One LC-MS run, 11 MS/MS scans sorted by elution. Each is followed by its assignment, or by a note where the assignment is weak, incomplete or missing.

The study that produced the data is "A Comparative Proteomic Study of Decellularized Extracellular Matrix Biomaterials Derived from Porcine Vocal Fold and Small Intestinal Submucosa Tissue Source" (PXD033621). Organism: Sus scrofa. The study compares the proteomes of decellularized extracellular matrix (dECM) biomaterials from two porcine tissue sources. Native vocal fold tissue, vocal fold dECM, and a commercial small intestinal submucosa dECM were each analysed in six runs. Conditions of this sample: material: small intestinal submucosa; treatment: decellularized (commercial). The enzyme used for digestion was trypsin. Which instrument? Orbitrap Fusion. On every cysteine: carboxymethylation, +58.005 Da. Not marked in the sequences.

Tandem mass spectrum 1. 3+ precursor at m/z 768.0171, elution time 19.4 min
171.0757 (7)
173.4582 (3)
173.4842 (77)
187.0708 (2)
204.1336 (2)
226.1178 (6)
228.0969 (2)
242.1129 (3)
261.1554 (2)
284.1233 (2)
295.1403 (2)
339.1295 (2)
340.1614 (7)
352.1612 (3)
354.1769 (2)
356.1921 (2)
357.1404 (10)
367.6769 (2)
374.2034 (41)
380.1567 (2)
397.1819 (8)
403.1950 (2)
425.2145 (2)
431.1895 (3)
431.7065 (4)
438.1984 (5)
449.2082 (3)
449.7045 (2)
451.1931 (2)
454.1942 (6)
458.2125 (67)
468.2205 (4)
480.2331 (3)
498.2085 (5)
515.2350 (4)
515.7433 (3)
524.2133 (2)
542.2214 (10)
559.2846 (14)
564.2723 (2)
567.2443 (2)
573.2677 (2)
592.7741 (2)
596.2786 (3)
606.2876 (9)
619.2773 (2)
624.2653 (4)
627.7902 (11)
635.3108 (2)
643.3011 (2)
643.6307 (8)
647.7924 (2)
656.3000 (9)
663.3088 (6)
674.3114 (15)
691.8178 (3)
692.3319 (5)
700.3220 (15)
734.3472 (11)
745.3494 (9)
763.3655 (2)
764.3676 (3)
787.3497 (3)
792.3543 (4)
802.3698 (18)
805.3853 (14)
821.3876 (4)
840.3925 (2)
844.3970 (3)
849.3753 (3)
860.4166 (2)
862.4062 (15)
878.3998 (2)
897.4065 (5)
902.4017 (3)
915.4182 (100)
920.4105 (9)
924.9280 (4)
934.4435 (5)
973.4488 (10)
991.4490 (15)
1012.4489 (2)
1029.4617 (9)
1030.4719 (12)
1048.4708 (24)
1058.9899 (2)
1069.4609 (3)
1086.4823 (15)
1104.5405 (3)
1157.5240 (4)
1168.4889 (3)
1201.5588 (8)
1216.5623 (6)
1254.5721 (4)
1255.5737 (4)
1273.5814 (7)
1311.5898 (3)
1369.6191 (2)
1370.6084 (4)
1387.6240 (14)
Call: no confident match

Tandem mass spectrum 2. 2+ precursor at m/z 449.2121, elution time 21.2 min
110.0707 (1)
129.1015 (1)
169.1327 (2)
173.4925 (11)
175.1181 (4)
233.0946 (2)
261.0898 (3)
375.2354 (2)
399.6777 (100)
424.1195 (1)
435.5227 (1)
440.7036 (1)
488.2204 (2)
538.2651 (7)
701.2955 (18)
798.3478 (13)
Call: no confident match

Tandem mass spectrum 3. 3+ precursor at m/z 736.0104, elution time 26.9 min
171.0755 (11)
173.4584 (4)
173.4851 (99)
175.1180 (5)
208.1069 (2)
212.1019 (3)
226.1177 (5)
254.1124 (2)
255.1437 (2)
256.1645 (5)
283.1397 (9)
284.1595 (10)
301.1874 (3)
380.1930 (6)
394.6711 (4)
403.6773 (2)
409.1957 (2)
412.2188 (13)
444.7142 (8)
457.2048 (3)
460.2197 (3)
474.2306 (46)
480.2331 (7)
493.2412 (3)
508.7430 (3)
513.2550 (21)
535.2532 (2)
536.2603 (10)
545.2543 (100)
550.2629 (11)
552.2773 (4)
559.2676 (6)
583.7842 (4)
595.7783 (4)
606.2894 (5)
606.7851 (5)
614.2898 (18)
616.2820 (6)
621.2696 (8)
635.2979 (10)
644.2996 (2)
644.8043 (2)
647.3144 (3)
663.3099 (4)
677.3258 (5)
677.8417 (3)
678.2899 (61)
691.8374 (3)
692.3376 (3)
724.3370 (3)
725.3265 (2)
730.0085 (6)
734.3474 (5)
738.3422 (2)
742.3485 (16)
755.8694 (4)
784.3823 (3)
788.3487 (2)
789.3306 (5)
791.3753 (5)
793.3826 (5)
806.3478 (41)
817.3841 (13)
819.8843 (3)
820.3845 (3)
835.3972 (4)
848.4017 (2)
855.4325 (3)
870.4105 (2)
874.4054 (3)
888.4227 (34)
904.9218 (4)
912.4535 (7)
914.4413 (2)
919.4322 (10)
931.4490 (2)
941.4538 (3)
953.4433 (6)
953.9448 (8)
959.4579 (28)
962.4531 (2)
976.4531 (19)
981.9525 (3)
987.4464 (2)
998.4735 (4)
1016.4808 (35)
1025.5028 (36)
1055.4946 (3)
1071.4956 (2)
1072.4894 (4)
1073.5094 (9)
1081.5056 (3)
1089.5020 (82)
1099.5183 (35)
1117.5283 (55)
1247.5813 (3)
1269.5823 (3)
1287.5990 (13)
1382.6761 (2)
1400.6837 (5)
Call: no confident match

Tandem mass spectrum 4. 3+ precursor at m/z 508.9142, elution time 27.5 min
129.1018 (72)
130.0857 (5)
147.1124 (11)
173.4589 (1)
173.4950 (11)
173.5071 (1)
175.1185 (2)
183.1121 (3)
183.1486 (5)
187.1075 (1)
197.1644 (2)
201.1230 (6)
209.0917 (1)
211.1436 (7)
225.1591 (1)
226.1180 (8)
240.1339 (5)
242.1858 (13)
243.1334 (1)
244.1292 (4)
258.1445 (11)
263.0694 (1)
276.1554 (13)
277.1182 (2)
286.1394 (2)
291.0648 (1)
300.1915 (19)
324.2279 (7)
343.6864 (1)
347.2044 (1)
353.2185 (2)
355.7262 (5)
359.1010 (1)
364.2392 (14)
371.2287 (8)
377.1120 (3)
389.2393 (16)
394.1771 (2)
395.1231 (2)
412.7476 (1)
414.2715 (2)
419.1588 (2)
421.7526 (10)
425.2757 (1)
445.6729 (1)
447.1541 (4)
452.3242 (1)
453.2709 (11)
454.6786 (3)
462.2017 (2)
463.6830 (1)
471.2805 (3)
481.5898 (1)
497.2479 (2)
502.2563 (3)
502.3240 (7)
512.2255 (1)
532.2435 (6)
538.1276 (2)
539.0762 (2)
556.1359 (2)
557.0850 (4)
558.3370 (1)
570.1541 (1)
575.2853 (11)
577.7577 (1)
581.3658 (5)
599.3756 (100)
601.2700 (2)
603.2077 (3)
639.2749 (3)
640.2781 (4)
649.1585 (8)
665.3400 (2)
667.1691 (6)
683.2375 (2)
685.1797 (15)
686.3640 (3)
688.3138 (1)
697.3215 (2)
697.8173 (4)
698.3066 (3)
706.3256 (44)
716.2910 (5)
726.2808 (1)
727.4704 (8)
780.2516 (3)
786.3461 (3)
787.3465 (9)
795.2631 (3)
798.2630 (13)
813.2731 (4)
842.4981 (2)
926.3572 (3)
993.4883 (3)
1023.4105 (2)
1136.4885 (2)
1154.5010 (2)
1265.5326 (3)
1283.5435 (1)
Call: unknown

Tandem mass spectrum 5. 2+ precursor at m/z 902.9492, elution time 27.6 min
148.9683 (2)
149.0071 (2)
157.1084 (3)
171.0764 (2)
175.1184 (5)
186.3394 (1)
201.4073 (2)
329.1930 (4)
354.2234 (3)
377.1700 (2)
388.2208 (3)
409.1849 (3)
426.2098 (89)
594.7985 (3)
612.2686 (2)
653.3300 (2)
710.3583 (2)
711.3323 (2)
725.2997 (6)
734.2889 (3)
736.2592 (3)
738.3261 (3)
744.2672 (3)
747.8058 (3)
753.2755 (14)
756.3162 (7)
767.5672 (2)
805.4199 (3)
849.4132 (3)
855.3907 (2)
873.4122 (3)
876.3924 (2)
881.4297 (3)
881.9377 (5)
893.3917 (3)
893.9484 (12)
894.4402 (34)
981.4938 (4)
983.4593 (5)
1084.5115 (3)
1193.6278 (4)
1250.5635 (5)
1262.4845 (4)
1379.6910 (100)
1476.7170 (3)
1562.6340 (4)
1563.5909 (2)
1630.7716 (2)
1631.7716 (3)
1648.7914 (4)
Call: not identified

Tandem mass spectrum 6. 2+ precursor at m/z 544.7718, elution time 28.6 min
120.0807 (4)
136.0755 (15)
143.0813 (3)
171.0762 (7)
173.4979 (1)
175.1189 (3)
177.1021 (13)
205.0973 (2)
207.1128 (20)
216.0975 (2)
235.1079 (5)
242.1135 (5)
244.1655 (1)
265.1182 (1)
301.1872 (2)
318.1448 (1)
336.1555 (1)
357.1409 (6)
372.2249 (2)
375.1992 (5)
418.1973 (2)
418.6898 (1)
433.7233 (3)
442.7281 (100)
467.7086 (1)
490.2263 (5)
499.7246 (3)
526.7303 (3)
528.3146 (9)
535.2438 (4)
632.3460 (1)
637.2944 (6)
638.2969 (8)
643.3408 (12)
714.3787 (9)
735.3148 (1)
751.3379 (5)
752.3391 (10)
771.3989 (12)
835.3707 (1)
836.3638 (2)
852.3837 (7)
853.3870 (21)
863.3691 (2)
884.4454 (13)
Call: unidentified

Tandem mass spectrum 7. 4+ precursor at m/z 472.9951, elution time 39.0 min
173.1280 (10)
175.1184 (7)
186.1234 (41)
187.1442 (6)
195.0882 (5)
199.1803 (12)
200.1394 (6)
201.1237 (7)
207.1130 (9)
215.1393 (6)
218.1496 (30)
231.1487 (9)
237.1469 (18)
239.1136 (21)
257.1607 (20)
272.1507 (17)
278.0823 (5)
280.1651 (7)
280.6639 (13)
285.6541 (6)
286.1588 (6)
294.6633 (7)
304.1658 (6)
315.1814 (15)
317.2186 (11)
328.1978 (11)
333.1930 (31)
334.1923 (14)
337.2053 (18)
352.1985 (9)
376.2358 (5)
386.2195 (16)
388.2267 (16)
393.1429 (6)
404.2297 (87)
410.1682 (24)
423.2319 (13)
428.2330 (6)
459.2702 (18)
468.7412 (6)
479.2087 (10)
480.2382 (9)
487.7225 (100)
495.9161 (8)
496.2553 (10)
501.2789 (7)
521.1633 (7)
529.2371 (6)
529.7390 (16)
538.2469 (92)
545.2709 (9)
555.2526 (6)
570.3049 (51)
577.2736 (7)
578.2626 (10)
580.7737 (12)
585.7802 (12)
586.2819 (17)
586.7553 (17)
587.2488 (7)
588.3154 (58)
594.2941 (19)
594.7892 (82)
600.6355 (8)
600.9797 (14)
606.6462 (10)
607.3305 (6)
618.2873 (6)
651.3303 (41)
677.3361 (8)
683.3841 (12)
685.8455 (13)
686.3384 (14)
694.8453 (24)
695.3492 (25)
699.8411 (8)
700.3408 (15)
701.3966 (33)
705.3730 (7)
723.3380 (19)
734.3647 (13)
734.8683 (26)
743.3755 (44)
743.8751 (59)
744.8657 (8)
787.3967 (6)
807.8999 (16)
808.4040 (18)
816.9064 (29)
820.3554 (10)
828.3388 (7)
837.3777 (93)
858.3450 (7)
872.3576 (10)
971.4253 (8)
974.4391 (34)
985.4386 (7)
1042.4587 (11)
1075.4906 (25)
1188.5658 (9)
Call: unknown

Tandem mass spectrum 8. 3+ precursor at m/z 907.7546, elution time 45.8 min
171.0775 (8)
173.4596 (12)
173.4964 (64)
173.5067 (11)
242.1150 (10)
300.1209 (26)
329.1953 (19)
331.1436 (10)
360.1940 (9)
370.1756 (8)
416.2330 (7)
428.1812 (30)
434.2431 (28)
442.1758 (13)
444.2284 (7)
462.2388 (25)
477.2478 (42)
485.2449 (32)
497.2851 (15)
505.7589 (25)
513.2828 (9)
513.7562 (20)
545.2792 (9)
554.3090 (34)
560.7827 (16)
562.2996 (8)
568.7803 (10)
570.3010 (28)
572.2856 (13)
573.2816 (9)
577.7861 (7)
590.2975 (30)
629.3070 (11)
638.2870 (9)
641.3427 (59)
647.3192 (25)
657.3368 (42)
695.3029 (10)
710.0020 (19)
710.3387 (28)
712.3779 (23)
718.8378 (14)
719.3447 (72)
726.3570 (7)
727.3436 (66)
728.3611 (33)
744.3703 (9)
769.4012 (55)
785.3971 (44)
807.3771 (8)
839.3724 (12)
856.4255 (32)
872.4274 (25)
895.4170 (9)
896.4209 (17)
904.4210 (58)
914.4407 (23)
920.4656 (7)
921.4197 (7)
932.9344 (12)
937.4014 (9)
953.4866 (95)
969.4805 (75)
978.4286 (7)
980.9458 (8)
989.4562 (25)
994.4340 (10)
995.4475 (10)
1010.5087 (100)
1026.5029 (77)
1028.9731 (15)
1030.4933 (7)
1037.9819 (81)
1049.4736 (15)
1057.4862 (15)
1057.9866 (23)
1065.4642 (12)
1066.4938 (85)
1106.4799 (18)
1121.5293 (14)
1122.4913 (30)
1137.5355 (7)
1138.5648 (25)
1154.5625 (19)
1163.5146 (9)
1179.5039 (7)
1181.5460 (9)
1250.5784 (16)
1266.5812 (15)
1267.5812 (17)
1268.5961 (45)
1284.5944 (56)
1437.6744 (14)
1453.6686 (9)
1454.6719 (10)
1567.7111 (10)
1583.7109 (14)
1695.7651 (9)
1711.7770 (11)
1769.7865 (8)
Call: no confident match

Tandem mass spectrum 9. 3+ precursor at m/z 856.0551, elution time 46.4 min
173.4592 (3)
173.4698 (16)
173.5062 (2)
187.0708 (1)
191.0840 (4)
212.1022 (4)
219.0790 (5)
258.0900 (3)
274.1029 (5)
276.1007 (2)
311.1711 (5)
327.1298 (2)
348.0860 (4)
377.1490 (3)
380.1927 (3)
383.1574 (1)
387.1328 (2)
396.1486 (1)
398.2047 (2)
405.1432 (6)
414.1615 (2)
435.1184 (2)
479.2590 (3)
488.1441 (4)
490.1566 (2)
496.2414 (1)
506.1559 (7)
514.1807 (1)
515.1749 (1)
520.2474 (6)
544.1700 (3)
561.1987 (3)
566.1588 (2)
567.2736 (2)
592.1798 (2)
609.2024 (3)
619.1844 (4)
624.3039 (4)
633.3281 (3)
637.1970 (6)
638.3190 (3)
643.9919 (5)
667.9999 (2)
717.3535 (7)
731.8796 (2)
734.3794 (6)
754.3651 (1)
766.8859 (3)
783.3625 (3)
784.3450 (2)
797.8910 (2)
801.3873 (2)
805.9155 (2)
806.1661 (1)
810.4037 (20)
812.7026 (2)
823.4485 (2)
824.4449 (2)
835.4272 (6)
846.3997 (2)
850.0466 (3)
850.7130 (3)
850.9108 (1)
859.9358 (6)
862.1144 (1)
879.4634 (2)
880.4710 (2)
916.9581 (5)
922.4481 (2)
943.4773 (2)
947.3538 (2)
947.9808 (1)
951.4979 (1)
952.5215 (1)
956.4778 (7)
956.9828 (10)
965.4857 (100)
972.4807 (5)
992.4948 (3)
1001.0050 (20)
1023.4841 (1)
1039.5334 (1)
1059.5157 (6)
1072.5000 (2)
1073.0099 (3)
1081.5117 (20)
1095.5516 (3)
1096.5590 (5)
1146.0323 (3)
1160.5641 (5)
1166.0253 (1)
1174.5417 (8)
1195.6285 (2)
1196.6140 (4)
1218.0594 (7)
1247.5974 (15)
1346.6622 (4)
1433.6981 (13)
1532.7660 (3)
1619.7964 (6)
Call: MSGECAPNVSVSVSTSHTTISGGGSR
Chance of being right: 0.99
Competing matches: none close
Ions assigned:
| m/z | ion |
|---|---|
| 520.25 | y6 |
| 633.33 | y7 |
| 734.38 | y8 |
| 835.43 | y9 |
| 972.48 | y10 |
| 1059.52 | y11 |
| 1160.56 | y12 |
| 1247.60 | y13 |
| 624.30 | y13^2 |
| 1346.66 | y14 |
| 1433.70 | y15 |
| 717.35 | y15^2 |
| 1532.77 | y16 |
| 766.89 | y16^2 |
| 1619.80 | y17 |
| 810.40 | y17^2 |
| 859.94 | y18^2 |
| 916.96 | y19^2 |
| 965.49 | y20^2 |
| 1001.01 | y21^2 |
| 1081.51 | y22^2 |
| 1146.03 | y23^2 |
| 1174.54 | y24^2 |
| 783.36 | y24^3 |
| 1218.06 | y25^2 |
| 219.08 | b2 |
| 276.10 | b3 |
| 405.14 | b4 |
| 566.16 | b5 |
| 637.20 | b6 |
| 947.35 | b9 |
| 956.48 | y20-H2O^2 |
| 992.49 | y21-NH3^2 |
| 1072.50 | y22-H2O^2 |
| 1166.03 | y24-NH3^2 |
| 258.09 | b3-H2O |
| 387.13 | b4-H2O |
| 619.18 | b6-H2O |
| 191.08 | a2 |
| 377.15 | a4 |
| 609.20 | a6 |
| 850.05 | parent-H2O^3 |
| 187.07 | internal GE |
| 212.10 | internal PN |
| 274.10 | internal SGE |
| 311.17 | internal PNV |
| 348.09 | internal GEC |
| 398.20 | internal PNVS |
| 435.12 | internal SGEC |
| 956.98 | y20-H2O^2 isotope |
| 1073.01 | y22-H2O^2 isotope |

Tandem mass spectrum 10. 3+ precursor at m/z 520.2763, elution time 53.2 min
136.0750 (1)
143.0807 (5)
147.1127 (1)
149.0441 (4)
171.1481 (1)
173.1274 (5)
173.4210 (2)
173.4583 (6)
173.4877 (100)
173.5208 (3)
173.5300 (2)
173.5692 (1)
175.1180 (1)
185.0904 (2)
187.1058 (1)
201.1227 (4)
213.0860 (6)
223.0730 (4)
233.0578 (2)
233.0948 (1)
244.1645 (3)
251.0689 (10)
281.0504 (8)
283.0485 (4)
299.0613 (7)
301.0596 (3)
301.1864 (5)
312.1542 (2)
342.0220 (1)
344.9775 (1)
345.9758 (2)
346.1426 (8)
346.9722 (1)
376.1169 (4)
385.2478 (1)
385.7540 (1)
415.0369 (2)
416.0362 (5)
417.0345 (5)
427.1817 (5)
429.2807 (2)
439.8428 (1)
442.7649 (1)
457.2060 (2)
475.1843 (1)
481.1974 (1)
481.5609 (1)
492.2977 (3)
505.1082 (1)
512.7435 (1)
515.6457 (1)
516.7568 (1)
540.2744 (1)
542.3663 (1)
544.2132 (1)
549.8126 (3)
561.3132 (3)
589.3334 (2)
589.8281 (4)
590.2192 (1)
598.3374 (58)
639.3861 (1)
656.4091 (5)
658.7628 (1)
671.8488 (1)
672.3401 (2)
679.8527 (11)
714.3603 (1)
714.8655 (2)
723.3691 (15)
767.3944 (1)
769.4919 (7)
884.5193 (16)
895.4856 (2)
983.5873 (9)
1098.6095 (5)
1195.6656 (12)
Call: unassigned

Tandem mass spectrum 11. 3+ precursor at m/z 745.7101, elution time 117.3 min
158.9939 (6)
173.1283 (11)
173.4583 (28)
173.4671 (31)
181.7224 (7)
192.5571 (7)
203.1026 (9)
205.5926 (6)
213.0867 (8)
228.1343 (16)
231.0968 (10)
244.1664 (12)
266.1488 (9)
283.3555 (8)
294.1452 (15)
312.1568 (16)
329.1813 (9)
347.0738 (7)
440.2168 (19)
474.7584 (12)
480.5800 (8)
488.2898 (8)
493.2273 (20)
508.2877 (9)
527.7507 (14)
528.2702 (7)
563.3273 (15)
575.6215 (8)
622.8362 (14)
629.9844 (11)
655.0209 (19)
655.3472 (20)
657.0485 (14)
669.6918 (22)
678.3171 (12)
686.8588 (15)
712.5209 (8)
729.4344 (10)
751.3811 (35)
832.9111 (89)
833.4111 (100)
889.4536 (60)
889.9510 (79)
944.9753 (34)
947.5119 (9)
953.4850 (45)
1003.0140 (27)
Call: ETVQLYEEEVRELEEALR
Chance of being right: 0.90
Competing matches: none close
Ions assigned:
| m/z | ion |
|---|---|
| 686.86 | y11^2 |
| 751.38 | y12^2 |
| 832.91 | y13^2 |
| 889.45 | y14^2 |
| 953.49 | y15^2 |
| 1003.01 | y16^2 |
| 231.10 | b2 |
| 944.98 | y15-NH3^2 |
| 213.09 | b2-H2O |
| 312.16 | b3-H2O |
| 440.22 | b4-H2O |
| 203.10 | a2 |
| 228.13 | internal VQ |
| 329.18 | internal TVQ |
| 833.41 | y13^2 isotope |
| 889.95 | y14^2 isotope |